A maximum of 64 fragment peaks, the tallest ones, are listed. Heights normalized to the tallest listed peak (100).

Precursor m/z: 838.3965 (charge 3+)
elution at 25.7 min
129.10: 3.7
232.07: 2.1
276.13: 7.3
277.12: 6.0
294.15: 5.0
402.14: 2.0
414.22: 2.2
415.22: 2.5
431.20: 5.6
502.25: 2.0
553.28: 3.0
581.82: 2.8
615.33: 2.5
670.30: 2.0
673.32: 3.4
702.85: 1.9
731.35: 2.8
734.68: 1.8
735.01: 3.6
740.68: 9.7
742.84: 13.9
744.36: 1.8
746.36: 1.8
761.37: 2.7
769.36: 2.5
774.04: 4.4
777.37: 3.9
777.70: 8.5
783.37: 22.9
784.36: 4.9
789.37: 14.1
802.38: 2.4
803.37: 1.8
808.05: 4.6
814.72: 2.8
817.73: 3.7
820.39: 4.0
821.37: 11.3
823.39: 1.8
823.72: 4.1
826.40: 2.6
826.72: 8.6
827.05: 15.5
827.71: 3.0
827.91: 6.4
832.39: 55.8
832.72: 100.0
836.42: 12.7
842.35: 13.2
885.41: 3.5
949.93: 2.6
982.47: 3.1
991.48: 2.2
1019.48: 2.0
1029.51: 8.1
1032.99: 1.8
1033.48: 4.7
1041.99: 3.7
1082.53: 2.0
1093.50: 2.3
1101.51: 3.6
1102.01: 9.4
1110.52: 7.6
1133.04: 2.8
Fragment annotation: 294.15 y2 +QF, 431.20 y3 +H, 615.33 y5 +AL, 1029.51 y8 +REE, 836.42 y13++, 761.37 y19+++, 814.72 y20+++ +C[Carbamidomethyl], 232.07 b2 +AC[Carbamidomethyl], 670.30 b6, 842.35 b8 +GD, 742.84 b13++, 885.41 b15++ +RE, 949.93 b16++ +E, 1041.99 b18++ +AL, 1110.52 b19++ +H, 276.13 y2-H2O, 277.12 y2-NH3, 827.91 y13-NH3++, 1082.53 y18-NH3++, 1133.04 y19-NH3++, 402.14 b4-H2O, 1032.99 b18-H2O++, 1033.48 b18-NH3++, 1101.51 b19-H2O++, 1102.01 b19-NH3++, 832.39 parent-H2O+++, 832.72 parent-NH3+++
Putative peptide: AC[Carbamidomethyl]TSIHGDRSQRDREEALHQF, 90%
PTMs: carbamidomethylation on C2
Chemical formula: C102H161N37O36S
Monoisotopic mass: 2512.1626 Da
Mass error: +2.0 ppm
Precursor neutral mass: 2512.168 Da

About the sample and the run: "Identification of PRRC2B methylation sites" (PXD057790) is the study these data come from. The sample was prepared from Homo sapiens. Recorded for this sample: strain: HEK 293T; extract: chymotrypsin digest. The digest was prepared with chymotrypsin. Mass spectrometer: Q Exactive. Fragmentation method: HCD.